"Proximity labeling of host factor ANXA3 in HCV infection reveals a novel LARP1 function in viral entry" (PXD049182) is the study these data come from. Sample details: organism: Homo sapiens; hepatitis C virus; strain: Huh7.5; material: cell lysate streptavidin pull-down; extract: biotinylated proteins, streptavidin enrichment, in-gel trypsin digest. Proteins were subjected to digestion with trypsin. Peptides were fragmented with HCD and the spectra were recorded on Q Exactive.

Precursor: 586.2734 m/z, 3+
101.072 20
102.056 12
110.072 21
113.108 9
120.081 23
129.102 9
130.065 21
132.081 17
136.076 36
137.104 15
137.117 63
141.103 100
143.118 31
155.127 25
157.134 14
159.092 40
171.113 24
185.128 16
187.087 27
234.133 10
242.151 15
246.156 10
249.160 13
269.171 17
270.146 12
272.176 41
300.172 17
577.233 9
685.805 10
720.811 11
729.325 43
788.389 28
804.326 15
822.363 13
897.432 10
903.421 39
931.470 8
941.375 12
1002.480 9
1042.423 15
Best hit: LWSSLQTHC[+57.0215]C[+57.0215]SQNK[+8.0142] (99%)
Modified residues: carbamidomethylation on C9, carbamidomethylation on C10 and a heavy SILAC label on K14 | Elemental formula: C66[13C]6H113N21[15N]2O24S2 | Precursor mass error: +4.1 ppm | Explained intensity: 42% | From protein: Lysosomal protective protein (CTSA, P10619) | Location: 232-245
Fragment matches: 155.127 y1, 269.171 y2, 804.326 y6, 941.375 y7, 1042.423 y8, 685.805 y11++, 729.325 y12++, 822.363 y13++, 300.172 b2, 137.117 y1-H2O, 577.233 y9-NH3++, 720.811 y12-NH3++, 272.176 a2, 101.072 imm Q, 110.072 imm H, 159.092 imm W